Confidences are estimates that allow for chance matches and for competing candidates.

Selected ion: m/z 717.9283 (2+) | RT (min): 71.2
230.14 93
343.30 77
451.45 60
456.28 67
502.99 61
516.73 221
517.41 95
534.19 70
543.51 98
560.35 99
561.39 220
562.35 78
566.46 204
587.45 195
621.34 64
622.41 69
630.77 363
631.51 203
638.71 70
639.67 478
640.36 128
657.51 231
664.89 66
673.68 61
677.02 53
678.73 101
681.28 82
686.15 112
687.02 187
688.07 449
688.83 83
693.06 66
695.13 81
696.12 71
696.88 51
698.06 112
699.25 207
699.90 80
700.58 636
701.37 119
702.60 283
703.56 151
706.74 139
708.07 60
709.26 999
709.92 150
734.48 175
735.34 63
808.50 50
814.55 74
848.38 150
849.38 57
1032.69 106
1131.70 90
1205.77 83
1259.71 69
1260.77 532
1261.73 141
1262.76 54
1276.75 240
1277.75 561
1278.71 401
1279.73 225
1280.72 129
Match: (tmt)-K(tmt)LNSMVER
Match probability: 99%
Mods: a TMT 6/10/11-plex tag on the N-terminus and a TMT 6/10/11-plex tag on K1 | Theoretical neutral mass: 1433.8430 Da | Precursor mass error: -0.7 ppm | Backbone bonds with an ion: 7 of 7 | Organism: Homo sapiens | Measured neutral mass: 1433.842 Da
Fragment ions: 709.26 -> p-H2O 2+, 700.58 -> b2, 1260.77 -> b7, 630.77 -> b7 2+, 566.46 -> b6 2+, 587.45 -> b1, 848.38 -> y7, 1261.73 -> b7 13C, 1032.69 -> b5, 1131.70 -> b6, 814.55 -> b3, 534.19 -> y4, 621.34 -> y5, 451.45 -> b4 2+, 849.38 -> y7 13C

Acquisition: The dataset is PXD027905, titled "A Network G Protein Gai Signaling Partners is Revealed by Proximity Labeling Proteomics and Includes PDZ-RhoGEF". Sample from Homo sapiens. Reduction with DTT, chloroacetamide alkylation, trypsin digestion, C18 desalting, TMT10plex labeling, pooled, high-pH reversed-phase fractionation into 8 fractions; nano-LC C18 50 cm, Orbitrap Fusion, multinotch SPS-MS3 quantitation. Proteins were subjected to digestion with trypsin. Mass spectrometer: Orbitrap Fusion. Fragmentation method: CID. Fragments were measured at unit resolution, so match them within 0.5 m/z.